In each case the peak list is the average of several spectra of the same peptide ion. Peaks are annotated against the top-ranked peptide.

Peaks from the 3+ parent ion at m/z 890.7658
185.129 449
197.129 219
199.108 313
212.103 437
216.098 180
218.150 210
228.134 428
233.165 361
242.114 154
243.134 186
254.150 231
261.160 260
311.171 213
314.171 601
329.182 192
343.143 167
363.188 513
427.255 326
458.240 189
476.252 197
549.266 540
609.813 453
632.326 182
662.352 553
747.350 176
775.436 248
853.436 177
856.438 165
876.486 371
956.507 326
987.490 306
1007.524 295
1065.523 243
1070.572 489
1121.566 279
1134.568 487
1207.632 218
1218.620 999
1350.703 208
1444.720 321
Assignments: 212.103 (internal-PN), 233.165 (a(2)), 242.114 (internal-GPS), 261.160 (b(2)), 343.143 (internal-PNM), 363.188 (y(3)), 549.266 (y(4)), 609.813 (y(10)^2), 662.352 (y(5)), 775.436 (y(6)), 876.486 (y(7)), 1007.524 (y(8)), 1121.566 (y(9)), 1218.620 (y(10)), 1444.720 (y(12))
Ranked matches:
* FLN[Deamidated]TLYTMGPSPEPNMTILWSEK - 0.90
Mods: deamidation on N3 | Backbone bonds with an ion: 10 of 22 | Taxon: Escherichia coli | Order taken from the database: F1-L2, N3-S11, P12-E13, S21-K23

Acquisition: Source species: Escherichia coli. Fragmentation = HCD.